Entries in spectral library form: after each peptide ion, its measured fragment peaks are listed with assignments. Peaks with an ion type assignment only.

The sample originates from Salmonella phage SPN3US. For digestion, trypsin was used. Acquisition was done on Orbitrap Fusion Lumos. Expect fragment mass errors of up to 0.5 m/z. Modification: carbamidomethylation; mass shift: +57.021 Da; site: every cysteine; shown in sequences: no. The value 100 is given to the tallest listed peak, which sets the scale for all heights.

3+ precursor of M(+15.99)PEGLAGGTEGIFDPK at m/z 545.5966
mass=244.1, height=100 [y2]
mass=676.4, height=34 [y6]
mass=506.3, height=18 [y4]
mass=615.3, height=13 [b6]
mass=120.1, height=12 [imm(F)]
mass=226.2, height=11 [y2-18]
mass=129.1, height=10 [y1-18]
mass=729.3, height=10 [b8]
mass=147.1, height=9 [y1]
mass=812.4, height=9 [b9-18]
mass=805.4, height=9 [y7]
mass=471.2, height=7 [b10-18^2]
mass=619.3, height=7 [y5]
mass=830.3, height=7 [b9]
mass=431.1, height=6 [b4]
mass=998.4, height=6 [b11-18]
mass=359.2, height=6 [y3]
mass=516.2, height=6 [a5]
mass=631.4, height=5 [y13^2]
mass=1016.5, height=4 [b11]
mass=672.3, height=4 [b7]
Est. probability: 0.99

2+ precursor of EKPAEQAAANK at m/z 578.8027
mass=899.5, height=100 [y9]
mass=129.1, height=85 [y1-18]
mass=240.2, height=78 [b2-18]
mass=450.2, height=67 [y9^2]
mass=569.8, height=27 [precursor-18^2]
mass=900.4, height=13 [y9+i]
mass=802.6, height=12 [y8]
mass=731.4, height=11 [y7]
mass=403.3, height=8 [y4]
mass=474.3, height=8 [y5]
mass=147.2, height=8 [y1]
mass=426.3, height=8 [b4]
mass=261.2, height=6 [y2]
mass=602.4, height=6 [y6]
mass=514.3, height=5 [y10^2]
mass=332.2, height=5 [y3]
mass=258.1, height=5 [b2]
mass=355.3, height=4 [b3]
mass=537.4, height=4 [b5-18]
mass=585.3, height=4 [y6-17]
mass=337.3, height=3 [b3-18]
mass=736.3, height=3 [b7-18]
mass=408.3, height=3 [b4-18]
mass=244.2, height=2 [y2-17]
mass=732.4, height=2 [y7+i]
Est. probability: 0.99

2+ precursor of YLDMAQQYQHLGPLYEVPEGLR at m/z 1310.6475
mass=571.3, height=100 [y5]
mass=175.2, height=71 [y1]
mass=1229.5, height=57 [y11]
mass=670.3, height=41 [y6]
mass=392.2, height=36 [b3]
mass=1172.6, height=28 [y10]
mass=345.1, height=28 [y3]
mass=554.3, height=27 [y5-17]
mass=1342.8, height=23 [y12]
mass=523.2, height=22 [b4]
mass=594.3, height=17 [b5]
mass=1075.7, height=16 [y9]
mass=328.1, height=13 [y3-17]
mass=374.2, height=12 [b3-18]
mass=288.2, height=11 [y2]
Est. probability: 0.99

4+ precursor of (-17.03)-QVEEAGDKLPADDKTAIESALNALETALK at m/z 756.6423
mass=859.5, height=100 [y8]
mass=674.3, height=99 [y6]
mass=561.3, height=71 [y5]
mass=953.4, height=71 [b9]
mass=860.4, height=64 [y8+i]
mass=340.2, height=63 [b3]
mass=745.4, height=60 [y7]
mass=469.2, height=43 [b4]
mass=784.4, height=42 [b23^3]
mass=183.2, height=36 [a2]
mass=842.4, height=36 [y8-17]
mass=540.2, height=35 [b5]
mass=841.5, height=35 [y8-18]
mass=432.3, height=35 [y4]
mass=675.3, height=34 [y6+i]
mass=243.1, height=33 [y2-17]
mass=746.4, height=32 [y7+i]
mass=441.2, height=32 [a4]
mass=147.1, height=32 [y1]
mass=972.5, height=32 [y9]
mass=260.2, height=31 [y2]
mass=630.5, height=30 [y12^2]
mass=312.1, height=29 [a3]
mass=211.2, height=28 [b2]
mass=826.5, height=25 [b16^2]
mass=1026.7, height=24 [b20^2]
Est. probability: 0.99